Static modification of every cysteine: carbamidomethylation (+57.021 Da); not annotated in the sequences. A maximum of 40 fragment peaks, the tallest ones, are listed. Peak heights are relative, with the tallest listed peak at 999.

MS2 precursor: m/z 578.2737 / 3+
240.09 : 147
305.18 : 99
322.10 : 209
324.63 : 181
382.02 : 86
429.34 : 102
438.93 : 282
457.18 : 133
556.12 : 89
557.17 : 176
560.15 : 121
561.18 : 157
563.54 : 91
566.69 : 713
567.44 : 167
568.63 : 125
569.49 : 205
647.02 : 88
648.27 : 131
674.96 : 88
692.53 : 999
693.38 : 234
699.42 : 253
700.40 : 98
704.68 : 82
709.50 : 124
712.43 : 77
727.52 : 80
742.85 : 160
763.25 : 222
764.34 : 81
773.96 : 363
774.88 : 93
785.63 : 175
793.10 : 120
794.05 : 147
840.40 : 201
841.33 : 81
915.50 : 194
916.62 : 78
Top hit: WYGHALELDSHNYK
Reliability: almost certain, 99%
Mods: none | Error: -0.7 ppm | Share of listed intensity explained: 42% | From protein: Cytochrome C oxidase subunit IV (PMID:12467979) (trCOIV, Q4GYG7) | Organism: Trypanosoma brucei | Order not fixed by the main ion series: G3-A5, L6-E7, H11-N12
Annotated peaks: 322.10 = a2, 324.63 = y5++, 429.34 = b7++, 438.93 = y7++, 560.15 = y9++, 561.18 = y4, 648.27 = y5, 692.53 = y12++, 712.43 = b12++, 763.25 = y6, 764.34 = y6 13C, 773.96 = y13++, 794.05 = b13++

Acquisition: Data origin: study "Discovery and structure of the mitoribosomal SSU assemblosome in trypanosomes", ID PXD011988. The specimen is from Trypanosoma brucei brucei TREU927. The sample: strain: TREU927; material: affinity-purified mitoribosomal small subunit assembly intermediate. Digestion protease: trypsin. Instrument: LTQ Orbitrap Elite. Low-resolution MS/MS; allow 0.5 m/z on fragment masses.